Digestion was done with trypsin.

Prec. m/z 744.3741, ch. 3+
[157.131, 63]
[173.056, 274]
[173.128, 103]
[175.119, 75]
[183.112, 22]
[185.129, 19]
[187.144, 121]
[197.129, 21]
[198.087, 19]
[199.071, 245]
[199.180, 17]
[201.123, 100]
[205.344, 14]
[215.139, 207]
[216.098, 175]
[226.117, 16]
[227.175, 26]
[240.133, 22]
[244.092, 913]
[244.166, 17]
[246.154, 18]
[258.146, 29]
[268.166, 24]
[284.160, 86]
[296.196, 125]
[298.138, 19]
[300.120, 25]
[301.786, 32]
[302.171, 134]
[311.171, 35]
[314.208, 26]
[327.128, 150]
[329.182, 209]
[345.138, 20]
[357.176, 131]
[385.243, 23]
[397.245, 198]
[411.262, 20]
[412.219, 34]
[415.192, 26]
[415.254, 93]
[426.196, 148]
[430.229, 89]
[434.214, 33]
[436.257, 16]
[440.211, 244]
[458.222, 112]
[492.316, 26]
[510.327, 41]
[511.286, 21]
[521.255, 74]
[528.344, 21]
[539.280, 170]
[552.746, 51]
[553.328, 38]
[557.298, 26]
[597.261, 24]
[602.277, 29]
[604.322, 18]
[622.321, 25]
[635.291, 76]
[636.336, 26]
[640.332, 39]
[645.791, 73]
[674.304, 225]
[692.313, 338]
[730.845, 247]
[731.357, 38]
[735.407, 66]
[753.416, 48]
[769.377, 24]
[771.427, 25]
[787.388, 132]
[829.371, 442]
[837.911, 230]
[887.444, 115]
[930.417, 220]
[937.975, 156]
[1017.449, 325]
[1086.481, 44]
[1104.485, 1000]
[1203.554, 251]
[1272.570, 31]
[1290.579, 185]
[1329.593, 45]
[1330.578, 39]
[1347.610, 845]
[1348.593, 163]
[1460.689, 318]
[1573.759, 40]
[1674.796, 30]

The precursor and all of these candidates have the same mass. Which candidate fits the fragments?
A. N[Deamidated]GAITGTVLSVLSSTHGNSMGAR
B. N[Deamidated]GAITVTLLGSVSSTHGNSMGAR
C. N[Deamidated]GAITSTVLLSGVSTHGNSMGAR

Candidate B: N[Deamidated]GAITVTLLGSVSSTHGNSMGAR.

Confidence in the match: 98%
Fragment matches: internal AI-CO 157.131 | b(2) 173.056 | internal TV-CO 173.128 | y(1) 175.119 | internal TV-H2O 183.112 | internal AI 185.129 | internal IT-CO 187.144 | internal IT-H2O 197.129 | internal LL-CO 199.180 | internal TV 201.123 | internal IT 215.139 | a(3) 216.098 | internal LL 227.175 | internal LGS-H2O 240.133 | b(3) 244.092 | y(2) 246.154 | internal LGS 258.146 | internal TVT-H2O 284.160 | internal ITV-H2O 296.196 | internal TVT 302.171 | internal ITV 314.208 | a(4) 329.182 | b(4) 357.176 | internal AITV 385.243 | y(8) 2+ 415.192 | internal ITVT 415.254 | a(5) 430.229 | y(4) 434.214 | b(5)-H2O 440.211 | b(5) 458.222 | y(5) 521.255 | b(6)-H2O 539.280 | y(11) 2+ 552.746 | b(6) 557.298 | y(12) 2+ 602.277 | y(6) 635.291 | b(7)-H2O 640.332 | y(13) 2+ 645.791 | y(14) 2+ 674.304 | y(7) 692.313 | y(15) 2+ 730.845 | b(8)-H2O 753.416 | b(8) 771.427 | y(16) 2+ 787.388 | y(8) 829.371 | y(17) 2+ 837.911 | y(18) 2+ 887.444 | y(9) 930.417 | y(19) 2+ 937.975 | y(10) 1017.449 | y(11)-H2O 1086.481 | y(11) 1104.485 | y(12) 1203.554 | y(13)-H2O 1272.570 | y(13) 1290.579 | y(14)-H2O 1329.593 | y(14)-NH3 1330.578 | y(14) 1347.610 | y(15) 1460.689 | y(16) 1573.759 | y(17) 1674.796